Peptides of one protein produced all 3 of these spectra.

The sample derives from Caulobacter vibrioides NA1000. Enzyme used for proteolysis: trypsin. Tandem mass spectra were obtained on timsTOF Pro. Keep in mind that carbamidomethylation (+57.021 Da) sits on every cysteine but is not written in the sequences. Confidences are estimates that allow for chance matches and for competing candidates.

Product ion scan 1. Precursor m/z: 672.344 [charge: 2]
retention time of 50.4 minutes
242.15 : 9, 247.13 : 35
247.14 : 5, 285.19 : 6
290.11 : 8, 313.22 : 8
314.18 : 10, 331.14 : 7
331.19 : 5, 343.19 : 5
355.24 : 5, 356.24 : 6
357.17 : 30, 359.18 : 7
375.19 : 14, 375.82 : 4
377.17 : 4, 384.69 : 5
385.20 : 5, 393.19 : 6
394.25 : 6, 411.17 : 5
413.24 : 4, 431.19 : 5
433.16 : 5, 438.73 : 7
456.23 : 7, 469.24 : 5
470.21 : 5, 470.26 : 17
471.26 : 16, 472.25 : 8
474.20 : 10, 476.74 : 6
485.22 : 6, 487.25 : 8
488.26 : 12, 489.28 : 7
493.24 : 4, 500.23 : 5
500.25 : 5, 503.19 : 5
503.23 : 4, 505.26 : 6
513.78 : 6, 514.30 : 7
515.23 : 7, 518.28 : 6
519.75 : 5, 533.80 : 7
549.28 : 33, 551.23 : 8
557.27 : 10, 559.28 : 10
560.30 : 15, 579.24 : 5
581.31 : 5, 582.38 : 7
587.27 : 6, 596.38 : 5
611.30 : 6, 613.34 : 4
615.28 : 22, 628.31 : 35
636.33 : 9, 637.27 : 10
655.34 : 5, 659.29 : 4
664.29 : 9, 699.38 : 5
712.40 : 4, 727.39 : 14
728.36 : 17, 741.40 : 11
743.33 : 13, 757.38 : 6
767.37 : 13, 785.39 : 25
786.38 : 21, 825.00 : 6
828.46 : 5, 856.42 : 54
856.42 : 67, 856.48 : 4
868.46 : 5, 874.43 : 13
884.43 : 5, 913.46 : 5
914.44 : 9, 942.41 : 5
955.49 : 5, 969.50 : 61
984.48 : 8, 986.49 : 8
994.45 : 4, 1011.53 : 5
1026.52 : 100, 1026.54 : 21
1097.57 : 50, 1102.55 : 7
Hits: {"IQLDPSMALGAVE": 0.99}
Peaks accounted for:
- 247.13: y(2)
- 375.19: y(4)
- 488.26: y(5)
- 874.43: y(9)
- 1102.55: y(11)
- 242.15: b(2)
- 355.24: b(3)
- 470.26: b(4)
- 785.39: b(7)
- 856.42: b(8)
- 969.50: b(9)
- 1026.52: b(10)
- 1097.57: b(11)
- 357.17: y(4)-H2O
- 636.33: b(6)-H2O
- 767.37: b(7)-H2O
- 290.11: int SMA
- 557.27: int PSMALG

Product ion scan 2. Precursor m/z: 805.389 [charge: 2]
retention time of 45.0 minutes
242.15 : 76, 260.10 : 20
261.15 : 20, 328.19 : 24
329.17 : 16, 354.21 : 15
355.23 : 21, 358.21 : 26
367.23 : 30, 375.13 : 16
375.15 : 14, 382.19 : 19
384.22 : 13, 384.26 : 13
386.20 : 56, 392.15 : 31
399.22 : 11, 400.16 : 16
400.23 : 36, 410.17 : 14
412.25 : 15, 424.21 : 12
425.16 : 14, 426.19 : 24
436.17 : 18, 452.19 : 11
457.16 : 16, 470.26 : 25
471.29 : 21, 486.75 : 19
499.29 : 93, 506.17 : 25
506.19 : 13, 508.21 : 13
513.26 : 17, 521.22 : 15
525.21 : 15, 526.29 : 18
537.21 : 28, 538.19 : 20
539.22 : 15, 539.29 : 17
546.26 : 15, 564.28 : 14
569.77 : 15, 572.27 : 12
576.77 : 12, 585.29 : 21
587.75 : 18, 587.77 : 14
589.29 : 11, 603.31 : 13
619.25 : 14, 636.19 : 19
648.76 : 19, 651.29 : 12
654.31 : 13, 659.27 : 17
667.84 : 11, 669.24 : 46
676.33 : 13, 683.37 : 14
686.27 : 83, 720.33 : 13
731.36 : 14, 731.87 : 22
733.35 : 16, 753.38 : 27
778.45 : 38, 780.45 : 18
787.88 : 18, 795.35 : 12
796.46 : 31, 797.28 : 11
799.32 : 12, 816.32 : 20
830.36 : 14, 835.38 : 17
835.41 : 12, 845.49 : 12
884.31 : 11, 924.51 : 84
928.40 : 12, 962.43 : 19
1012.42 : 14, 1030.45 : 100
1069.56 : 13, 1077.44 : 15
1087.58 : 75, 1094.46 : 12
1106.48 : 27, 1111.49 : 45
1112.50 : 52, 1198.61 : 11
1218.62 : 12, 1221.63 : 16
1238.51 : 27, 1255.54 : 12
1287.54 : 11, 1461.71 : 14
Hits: {"AAVIGSPSLQYMNQM": 0.99}
Peaks accounted for:
- 392.15: y(3)
- 686.27: y(5)
- 1111.49: y(9)
- 1255.54: y(11)
- 242.15: b(3)
- 355.23: b(4)
- 412.25: b(5)
- 499.29: b(6)
- 683.37: b(8)
- 796.46: b(9)
- 924.51: b(10)
- 1087.58: b(11)
- 1218.62: b(12)
- 260.10: y(2)-H2O
- 375.13: y(3)-NH3
- 506.17: y(4)-NH3
- 669.24: y(5)-NH3
- 797.28: y(6)-NH3
- 1094.46: y(9)-NH3
- 1238.51: y(11)-NH3
- 778.45: b(9)-H2O
- 1069.56: b(11)-H2O
- 384.26: a(5)
- 471.29: a(6)
- 537.21: int QYMN
- 589.29: int PSLQY
- 1112.50: y(9) isotope

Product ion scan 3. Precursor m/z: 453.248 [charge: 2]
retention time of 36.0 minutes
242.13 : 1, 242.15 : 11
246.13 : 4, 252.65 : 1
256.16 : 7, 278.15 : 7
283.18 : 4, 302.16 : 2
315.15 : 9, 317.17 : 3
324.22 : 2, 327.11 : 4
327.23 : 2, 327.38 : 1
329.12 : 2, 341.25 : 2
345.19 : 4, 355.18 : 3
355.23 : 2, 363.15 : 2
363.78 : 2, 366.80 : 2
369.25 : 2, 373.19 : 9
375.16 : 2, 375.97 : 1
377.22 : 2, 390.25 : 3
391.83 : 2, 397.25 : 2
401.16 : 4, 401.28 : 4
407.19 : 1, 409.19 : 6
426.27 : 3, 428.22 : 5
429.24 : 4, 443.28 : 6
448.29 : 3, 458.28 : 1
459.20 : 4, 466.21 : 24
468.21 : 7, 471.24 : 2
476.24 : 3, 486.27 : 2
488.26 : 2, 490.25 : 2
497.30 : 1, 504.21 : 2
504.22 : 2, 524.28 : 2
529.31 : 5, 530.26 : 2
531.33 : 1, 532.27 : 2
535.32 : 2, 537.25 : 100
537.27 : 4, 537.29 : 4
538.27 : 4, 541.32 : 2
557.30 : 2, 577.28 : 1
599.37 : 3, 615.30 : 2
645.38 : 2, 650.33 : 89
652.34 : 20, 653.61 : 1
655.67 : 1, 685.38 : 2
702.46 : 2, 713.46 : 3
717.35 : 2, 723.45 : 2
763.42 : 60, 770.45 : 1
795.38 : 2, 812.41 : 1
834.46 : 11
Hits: {"AALLAGMMK": 0.99}
Peaks accounted for:
- 278.15: y(2)
- 409.19: y(3)
- 466.21: y(4)
- 537.25: y(5)
- 650.33: y(6)
- 763.42: y(7)
- 834.46: y(8)
- 256.16: b(3)
- 369.25: b(4)
- 497.30: b(6)
- 341.25: a(4)
- 242.15: int LAG
- 355.23: int LLAG
- 373.19: int LAGM

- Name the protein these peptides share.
  Multimodular transpeptidase-transglycosylase PbpX (pbpX, A0A0H3C6C5).

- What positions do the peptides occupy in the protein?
  AALLAGMMK (211-219), IQLDPSMALGAVE (449-461), AAVIGSPSLQYMNQM (508-522).

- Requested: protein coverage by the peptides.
  Residue count: 37 covered of 653 total (6%).